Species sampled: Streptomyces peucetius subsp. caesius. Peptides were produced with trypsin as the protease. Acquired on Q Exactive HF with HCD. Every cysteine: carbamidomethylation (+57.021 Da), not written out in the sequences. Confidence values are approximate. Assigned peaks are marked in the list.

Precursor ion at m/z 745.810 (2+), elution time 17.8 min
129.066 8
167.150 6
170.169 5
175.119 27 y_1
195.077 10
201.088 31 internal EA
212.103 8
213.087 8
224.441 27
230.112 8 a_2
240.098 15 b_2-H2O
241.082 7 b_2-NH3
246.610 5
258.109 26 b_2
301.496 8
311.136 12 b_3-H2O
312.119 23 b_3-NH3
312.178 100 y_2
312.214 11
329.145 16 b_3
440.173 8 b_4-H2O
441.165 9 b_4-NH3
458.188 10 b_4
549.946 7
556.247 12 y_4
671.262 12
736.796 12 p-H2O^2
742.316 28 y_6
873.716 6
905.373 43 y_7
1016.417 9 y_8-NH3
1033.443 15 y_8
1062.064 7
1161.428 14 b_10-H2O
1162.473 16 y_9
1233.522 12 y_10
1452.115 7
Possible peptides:
1. QEAEQYADEDHR 99%
Mods: none
Elemental formula: C60H87N19O26
Explained intensity: 77%
Bonds covered: 8 of 11
Protein match: Chaperone protein DnaK (dnaK, A0ABY6IB50)
Protein's organism: Streptomyces peucetius